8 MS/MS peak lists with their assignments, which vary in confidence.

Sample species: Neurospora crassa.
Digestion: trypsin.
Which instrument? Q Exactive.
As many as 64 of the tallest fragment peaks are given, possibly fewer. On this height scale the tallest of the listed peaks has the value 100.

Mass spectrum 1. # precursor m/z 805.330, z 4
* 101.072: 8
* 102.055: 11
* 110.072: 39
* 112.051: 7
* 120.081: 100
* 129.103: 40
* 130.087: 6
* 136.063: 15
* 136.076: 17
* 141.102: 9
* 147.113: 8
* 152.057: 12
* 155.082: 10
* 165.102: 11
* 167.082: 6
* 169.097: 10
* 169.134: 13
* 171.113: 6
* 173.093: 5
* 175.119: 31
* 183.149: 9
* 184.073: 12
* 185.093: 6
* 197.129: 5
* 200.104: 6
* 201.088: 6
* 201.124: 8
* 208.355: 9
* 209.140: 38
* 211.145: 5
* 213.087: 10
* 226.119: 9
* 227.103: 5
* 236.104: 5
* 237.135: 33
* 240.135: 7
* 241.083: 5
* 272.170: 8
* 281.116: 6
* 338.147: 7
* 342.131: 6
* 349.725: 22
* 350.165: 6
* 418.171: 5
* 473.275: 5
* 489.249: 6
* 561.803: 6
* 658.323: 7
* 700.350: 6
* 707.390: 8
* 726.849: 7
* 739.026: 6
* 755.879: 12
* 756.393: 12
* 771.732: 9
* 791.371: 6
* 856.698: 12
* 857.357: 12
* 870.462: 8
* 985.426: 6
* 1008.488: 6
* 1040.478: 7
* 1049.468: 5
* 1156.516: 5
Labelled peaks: y1+ at 175.119, y6++ at 349.725, y11++ at 658.323, y12++ at 726.849, y13++ at 791.371, y17++ at 1049.468, y21+++ at 856.698, b2+ at 200.104, a1+ at 101.072, immonium E at 102.055, immonium H at 110.072
Peptide call: QASS(+79.97)PVPDEEEEEEEHDEEEDARPAKR as its M+1 isotope
Confidence in the match: likely, 65%
Close rivals: QAS(+79.97)SPVPDEEEEEEEHDEEEDARPAKR as its M+1 isotope - long shot, 15%; Q(+0.98)AS(+79.97)SPVPDEEEEEEEHDEEEDARPAKR - long shot, 10%

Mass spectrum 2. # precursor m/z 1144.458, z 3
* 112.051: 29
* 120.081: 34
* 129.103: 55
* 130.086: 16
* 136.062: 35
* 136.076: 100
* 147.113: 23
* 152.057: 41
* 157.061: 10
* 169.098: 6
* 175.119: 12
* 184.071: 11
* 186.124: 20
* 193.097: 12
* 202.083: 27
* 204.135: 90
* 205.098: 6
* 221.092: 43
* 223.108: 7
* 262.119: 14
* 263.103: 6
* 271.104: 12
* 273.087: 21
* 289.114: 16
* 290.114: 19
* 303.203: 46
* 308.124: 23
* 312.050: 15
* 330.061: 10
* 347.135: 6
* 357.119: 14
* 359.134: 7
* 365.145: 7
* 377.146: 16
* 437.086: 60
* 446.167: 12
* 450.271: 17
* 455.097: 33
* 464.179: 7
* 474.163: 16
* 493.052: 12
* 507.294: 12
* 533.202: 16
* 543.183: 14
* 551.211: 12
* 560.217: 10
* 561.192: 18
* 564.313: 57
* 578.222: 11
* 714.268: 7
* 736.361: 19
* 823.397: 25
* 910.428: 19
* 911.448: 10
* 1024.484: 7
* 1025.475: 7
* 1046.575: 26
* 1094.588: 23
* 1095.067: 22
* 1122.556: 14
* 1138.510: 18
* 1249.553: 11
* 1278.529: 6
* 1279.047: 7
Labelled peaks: y1+ at 147.113, y2+ at 204.135, y3+ at 303.203, y4+ at 450.271, y5+ at 507.294, y6+ at 564.313, y8+ at 736.361, y9+ at 823.397, y10+ at 910.428, y12+ at 1138.510, b2+ at 221.092, b3+ at 308.124, y1-H2O+ at 129.103, y1-NH3+ at 130.086, y2-H2O+ at 186.124, y13-NH3+ at 1249.553, b3-H2O+ at 290.114, b4-H2O+ at 377.146, b6-H2O+ at 578.222, a2+ at 193.097, int(SN-H2O) at 184.071, int(SN) at 202.083, int(GF) at 205.098, int(GGF) at 262.119, int(SSN-H2O) at 271.104, int(SSN) at 289.114, int(NSY-H2O) at 347.135, int(NSY) at 365.145, immonium F at 120.081, immonium Y at 136.076
Peptide call: YGSSNSYGSSNNNSYGS(+79.97)DNKQNNSSGDGGFVGK as its M+2 isotope
Confidence in the match: long shot, 25%
Close rivals: YGSSNSYGSSNNNS(+79.97)YGSDNKQNNSSGDGGFVGK as its M+2 isotope - long shot, 20%; YGSSNSYGS(+79.97)SNNNSYGSDNKQNNSSGDGGFVGK as its M+2 isotope - long shot, 15%; YGSSNSYGSS(+79.97)NNNSYGSDNKQNNSSGDGGFVGK as its M+2 isotope - long shot, 15%
Localization is not certain.

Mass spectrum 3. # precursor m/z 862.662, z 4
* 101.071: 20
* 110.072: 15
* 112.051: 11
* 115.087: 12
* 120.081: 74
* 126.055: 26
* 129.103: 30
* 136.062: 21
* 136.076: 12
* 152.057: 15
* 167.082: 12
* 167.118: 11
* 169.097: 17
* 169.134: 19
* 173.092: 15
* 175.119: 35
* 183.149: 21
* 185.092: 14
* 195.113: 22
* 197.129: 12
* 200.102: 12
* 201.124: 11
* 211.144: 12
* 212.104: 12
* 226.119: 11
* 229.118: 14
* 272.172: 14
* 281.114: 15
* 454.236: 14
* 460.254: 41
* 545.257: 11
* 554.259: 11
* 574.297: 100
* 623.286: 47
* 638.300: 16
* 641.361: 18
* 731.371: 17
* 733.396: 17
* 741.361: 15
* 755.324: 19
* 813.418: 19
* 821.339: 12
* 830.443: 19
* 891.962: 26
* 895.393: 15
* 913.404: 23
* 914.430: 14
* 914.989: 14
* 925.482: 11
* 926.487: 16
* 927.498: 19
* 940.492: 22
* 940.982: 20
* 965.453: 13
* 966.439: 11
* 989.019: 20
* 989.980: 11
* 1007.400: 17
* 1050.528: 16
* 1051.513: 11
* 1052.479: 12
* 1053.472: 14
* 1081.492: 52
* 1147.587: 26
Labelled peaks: y1+ at 175.119, y4+ at 460.254, y11++ at 623.286, b8+ at 755.324, b10+ at 913.404, b12+ at 1081.492, b14++ at 638.300, y10-H3PO4+ at 1050.528, y11-H3PO4+ at 1147.587, y11-H3PO4++ at 574.297, y18-H3PO4++ at 891.962, y19-H3PO4++ at 940.492, y20-H3PO4++ at 989.019, b10-H2O+ at 895.393, immonium H at 110.072
Peptide call: STASSPSHSAPAPPPPPPPSSAPVPPSLSHS(+79.97)PSTR as its M+1 isotope
Confidence in the match: toss-up, 50%
Close rivals: STASSPSHSAPAPPPPPPPSSAPVPPSLS(+79.97)HSPSTR as its M+1 isotope - long shot, 20%; STASSPSHSAPAPPPPPPPSSAPVPPS(+79.97)LSHSPSTR as its M+1 isotope - long shot, 20%
Localization is not certain.

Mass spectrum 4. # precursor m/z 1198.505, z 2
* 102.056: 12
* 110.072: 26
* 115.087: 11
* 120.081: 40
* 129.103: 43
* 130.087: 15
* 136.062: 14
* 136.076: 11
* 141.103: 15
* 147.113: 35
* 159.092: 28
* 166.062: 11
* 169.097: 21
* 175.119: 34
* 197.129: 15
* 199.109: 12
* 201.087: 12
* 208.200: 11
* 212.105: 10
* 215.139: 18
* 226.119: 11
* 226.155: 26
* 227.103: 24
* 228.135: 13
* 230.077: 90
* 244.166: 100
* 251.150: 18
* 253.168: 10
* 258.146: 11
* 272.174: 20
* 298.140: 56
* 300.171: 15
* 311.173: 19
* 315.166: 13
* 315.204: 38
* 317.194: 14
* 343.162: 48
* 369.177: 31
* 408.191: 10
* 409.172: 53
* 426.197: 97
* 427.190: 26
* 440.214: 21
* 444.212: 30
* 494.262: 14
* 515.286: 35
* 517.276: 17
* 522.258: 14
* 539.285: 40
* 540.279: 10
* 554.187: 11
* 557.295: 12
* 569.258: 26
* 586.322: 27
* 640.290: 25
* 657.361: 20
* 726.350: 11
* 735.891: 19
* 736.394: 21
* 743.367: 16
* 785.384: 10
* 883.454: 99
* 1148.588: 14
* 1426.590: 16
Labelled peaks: y1+ at 147.113, y2+ at 244.166, y3+ at 315.204, y5+ at 515.286, y6+ at 586.322, y7+ at 657.361, y9+ at 883.454, b2+ at 230.077, b3+ at 343.162, b4+ at 444.212, b5+ at 557.295, b6+ at 743.367, y1-H2O+ at 129.103, y1-NH3+ at 130.087, y2-H2O+ at 226.155, b4-H2O+ at 426.197, b5-H2O+ at 539.285, b6-NH3+ at 726.350, a3+ at 315.166, int(AP-CO) at 141.103, int(AP) at 169.097, int(LT-H2O) at 197.129, int(EP-CO) at 199.109, int(EA) at 201.087, int(LT) at 215.139, int(EP) at 227.103, int(NL) at 228.135, int(LW-CO) at 272.174, int(PEA) at 298.140, int(LW) at 300.171, int(PEAA) at 369.177, int(PEAAA) at 440.214, int(PEAAAE) at 569.258, immonium E at 102.056, immonium W at 159.092
Peptide call: DNLTLWTSS(+79.97)DNGEPEAAAEAPK
Confidence in the match: long shot, 35%
Close rivals: DNLTLWTS(+79.97)SDNGEPEAAAEAPK - long shot, 30%; DNLTLWT(+79.97)SSDNGEPEAAAEAPK - long shot, 25%
Localization is not certain.

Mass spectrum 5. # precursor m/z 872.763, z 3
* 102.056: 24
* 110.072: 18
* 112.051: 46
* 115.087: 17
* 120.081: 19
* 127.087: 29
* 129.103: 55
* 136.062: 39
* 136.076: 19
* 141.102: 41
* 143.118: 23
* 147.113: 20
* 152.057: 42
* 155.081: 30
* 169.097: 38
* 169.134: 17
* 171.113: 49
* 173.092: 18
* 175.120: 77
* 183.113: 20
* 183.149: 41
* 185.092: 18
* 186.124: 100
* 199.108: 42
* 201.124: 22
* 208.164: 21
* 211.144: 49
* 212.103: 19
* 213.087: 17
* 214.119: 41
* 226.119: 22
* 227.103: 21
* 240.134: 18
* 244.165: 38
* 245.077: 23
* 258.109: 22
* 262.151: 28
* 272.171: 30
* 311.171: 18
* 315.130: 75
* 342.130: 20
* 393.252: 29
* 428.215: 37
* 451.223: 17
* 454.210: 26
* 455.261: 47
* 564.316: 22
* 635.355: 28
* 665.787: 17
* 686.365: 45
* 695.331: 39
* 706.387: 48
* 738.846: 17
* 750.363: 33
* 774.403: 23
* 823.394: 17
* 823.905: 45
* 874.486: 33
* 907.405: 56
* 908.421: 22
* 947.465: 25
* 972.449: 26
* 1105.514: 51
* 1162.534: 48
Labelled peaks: y1+ at 175.120, y2+ at 262.151, y7+ at 695.331, y9+ at 907.405, y9++ at 454.210, y11+ at 1105.514, y12+ at 1162.534, b11+ at 972.449, b7-H3PO4+ at 564.316, b8-H3PO4+ at 635.355, b9-H3PO4+ at 706.387, b11-H3PO4+ at 874.486, a2+ at 115.087, int(AAA) at 214.119, int(AGP) at 226.119, int(PAA) at 240.134, int(PAAA) at 311.171
Peptide call: AAIS(+79.97)PAAAAPAPLVTAGPTPDSSTASSR as its M+1 isotope
Confidence in the match: very likely, 90%
Explained intensity: 29%
Order not shown by the fragments: A1-A11, P12-A16, P18-T19, P20-D21, S22-S26

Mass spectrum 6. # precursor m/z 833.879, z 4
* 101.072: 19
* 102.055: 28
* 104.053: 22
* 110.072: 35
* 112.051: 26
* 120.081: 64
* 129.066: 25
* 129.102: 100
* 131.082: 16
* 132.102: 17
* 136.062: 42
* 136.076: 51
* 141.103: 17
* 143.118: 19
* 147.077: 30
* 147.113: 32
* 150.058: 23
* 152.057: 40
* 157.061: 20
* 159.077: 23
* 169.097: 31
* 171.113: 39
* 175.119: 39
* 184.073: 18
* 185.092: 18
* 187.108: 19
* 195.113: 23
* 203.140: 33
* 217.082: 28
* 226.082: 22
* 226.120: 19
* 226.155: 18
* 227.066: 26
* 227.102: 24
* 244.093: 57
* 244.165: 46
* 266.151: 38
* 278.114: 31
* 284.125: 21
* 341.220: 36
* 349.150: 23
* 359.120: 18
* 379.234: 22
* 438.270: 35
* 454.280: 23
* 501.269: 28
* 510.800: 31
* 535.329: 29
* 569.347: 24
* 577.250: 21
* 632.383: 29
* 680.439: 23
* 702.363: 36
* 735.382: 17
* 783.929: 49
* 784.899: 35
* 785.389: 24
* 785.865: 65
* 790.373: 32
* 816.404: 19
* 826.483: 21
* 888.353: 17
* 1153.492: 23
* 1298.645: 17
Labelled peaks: y1+ at 147.113, y2+ at 244.165, y3+ at 341.220, y3++ at 171.113, y4+ at 438.270, y5+ at 535.329, y6+ at 632.383, y8+ at 826.483, y10++ at 510.800, y1-H2O+ at 129.102, y2-H2O+ at 226.155, b2-H3PO4+ at 157.061, b3-H3PO4+ at 244.093, int(DQD) at 359.120, immonium Q at 101.072, immonium E at 102.055, immonium M at 104.053, immonium H at 110.072
Peptide call: SS(+79.97)SADQDVVMTGTDEHEKDPTPPPPPPPPPK as its M+2 isotope
Confidence in the match: long shot, 30%
Close rivals: SSSADQDVVMTGTDEHEKDPT(+79.97)PPPPPPPPPK as its M+2 isotope - long shot, 25%; S(+79.97)SSADQDVVMTGTDEHEKDPTPPPPPPPPPK as its M+2 isotope - long shot, 10%; SSS(+79.97)ADQDVVMTGTDEHEKDPTPPPPPPPPPK as its M+2 isotope - long shot, 10%
Localization is not certain.

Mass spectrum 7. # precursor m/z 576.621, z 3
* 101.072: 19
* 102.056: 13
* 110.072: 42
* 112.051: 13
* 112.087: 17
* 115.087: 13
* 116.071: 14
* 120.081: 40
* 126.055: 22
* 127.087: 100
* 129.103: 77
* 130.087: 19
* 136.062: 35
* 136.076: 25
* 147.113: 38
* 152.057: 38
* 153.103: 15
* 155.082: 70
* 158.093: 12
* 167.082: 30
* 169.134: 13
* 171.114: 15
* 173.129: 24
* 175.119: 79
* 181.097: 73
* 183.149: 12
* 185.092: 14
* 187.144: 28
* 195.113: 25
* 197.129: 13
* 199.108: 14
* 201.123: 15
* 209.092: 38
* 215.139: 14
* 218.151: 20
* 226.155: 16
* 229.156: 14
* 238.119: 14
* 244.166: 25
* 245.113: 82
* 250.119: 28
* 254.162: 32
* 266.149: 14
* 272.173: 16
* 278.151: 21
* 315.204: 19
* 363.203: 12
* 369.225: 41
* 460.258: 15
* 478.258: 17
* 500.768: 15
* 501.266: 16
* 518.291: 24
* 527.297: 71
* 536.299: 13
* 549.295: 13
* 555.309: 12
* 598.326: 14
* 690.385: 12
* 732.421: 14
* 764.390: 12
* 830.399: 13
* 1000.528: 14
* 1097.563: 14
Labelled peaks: none
Peptide call: unknown

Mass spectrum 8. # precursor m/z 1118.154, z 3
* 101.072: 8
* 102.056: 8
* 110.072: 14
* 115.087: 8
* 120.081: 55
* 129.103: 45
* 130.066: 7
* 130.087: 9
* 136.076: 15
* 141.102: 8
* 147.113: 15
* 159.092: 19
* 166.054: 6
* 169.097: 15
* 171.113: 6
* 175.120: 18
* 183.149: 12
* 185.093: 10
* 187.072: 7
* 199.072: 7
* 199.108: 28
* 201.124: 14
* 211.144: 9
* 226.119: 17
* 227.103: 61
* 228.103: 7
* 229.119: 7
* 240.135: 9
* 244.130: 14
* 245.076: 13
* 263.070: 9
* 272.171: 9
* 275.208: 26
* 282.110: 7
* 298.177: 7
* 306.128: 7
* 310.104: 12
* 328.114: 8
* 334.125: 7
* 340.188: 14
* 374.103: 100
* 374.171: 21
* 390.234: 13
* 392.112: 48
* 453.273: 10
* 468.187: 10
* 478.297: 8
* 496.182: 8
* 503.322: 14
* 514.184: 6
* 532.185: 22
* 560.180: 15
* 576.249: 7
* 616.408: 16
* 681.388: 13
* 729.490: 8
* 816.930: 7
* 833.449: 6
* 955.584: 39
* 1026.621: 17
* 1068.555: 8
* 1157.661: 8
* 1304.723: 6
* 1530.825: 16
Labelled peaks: y1+ at 147.113, y2+ at 275.208, y3+ at 390.234, y4+ at 503.322, y5+ at 616.408, y6+ at 729.490, y8+ at 955.584, y8++ at 478.297, y9+ at 1026.621, y10+ at 1157.661, y11+ at 1304.723, y13+ at 1530.825, b2+ at 245.076, b3+ at 392.112, y1-H2O+ at 129.103, y1-NH3+ at 130.087, b3-CH4SO+ at 328.114, b3-H2O+ at 374.103, b4-H2O+ at 560.180, a1+ at 102.056, int(AP-CO) at 141.102, int(AP) at 169.097, int(PE-CO) at 199.108, int(LD-CO) at 201.124, int(PE) at 227.103, int(LD) at 229.119, int(DK) at 244.130, int(DM(+15.99)) at 263.070, int(M(+15.99)W-CO) at 306.128, int(M(+15.99)W) at 334.125, int(PEI) at 340.188, int(PEF) at 374.171, int(PEIL) at 453.273, int(PEFMA) at 576.249, immonium F at 120.081, immonium Y at 136.076, immonium W at 159.092
Peptide call: EDM(+15.99)WYGSTTSTFC(+57.02)GT(+79.97)PEFMAPEILLDKK as its M+2 isotope
Confidence in the match: toss-up, 50%
Close rivals: EDM(+15.99)WYGS(+79.97)TTSTFC(+57.02)GTPEFMAPEILLDKK as its M+2 isotope - long shot, 10%; EDM(+15.99)WYGSTTS(+79.97)TFC(+57.02)GTPEFMAPEILLDKK as its M+2 isotope - long shot, 5%; EDM(+15.99)WYGSTTST(+79.97)FC(+57.02)GTPEFMAPEILLDKK as its M+2 isotope - long shot, 5%
Localization is not certain.